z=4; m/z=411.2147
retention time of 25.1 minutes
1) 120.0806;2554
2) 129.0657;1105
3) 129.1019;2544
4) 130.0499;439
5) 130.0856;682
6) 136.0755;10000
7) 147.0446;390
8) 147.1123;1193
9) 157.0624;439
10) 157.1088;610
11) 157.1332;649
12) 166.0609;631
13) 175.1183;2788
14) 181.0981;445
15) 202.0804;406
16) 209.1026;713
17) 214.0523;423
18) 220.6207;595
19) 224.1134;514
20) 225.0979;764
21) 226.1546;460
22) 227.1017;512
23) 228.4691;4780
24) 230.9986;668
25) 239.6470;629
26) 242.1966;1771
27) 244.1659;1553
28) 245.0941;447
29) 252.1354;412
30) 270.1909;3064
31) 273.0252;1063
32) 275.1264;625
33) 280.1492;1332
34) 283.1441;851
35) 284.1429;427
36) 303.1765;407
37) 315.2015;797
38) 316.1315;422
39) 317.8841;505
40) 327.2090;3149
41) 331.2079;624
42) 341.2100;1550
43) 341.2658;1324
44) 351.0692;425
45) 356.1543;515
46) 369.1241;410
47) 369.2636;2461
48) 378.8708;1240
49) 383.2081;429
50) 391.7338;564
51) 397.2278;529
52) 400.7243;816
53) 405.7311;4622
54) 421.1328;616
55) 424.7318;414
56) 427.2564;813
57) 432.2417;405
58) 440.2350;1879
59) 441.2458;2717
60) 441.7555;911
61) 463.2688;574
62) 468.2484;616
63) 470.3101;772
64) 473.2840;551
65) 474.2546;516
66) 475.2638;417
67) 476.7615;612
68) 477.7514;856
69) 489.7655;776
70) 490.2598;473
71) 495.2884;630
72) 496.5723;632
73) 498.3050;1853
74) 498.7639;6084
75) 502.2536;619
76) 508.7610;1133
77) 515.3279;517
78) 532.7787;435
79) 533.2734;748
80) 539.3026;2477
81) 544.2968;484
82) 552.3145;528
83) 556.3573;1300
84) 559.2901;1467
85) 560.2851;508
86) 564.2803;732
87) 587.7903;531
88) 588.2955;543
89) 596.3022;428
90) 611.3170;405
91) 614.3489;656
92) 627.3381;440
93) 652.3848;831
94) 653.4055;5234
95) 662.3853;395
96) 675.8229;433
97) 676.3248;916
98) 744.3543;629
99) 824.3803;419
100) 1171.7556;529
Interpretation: RRPSALEADSPM(+15.99)APK
Certainty: secure, 99%
Error: -0.5 ppm | Bonds covered: 9 of 14 | Measured neutral mass: 1640.830 Da | Residues whose order the peaks leave open: P3-L6, P11-M12
What each peak is:
498.7639  b9(2+)
405.7311  b7(2+)
441.2458  b8(2+)
129.1019  y1-H2O
244.1659  y2
341.2100  b6(2+)
559.2901  y5
280.1492  y5(2+)
147.1123  y1
315.2015  y3
533.2734  b10-H2O(2+)
130.0856  y1-NH3
495.2884  y5-CH4SO
157.1088  b2(2+)
226.1546  y2-H2O
316.1315  int PM(+15.99)A
432.2417  b8-H2O(2+)
Likely co-fragmented peptide: RIVEQDTM(+15.99)PPKGVR/4 at m/z 411.22, with y1 175.1183, b2 270.1909, y3 331.2079, b4 498.3050, y5 556.3573, y6 653.4055

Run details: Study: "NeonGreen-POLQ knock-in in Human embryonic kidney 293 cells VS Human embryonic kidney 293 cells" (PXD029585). In terms of species, the sample is from Homo sapiens. Conditions of this sample: strain: HEK-293T; material: nuclear extract; extract: mNeonGreen-Trap immunoprecipitation. Cleavage enzyme: trypsin. Mass spectrometer: Orbitrap Exploris 480. Fragmentation method: HCD.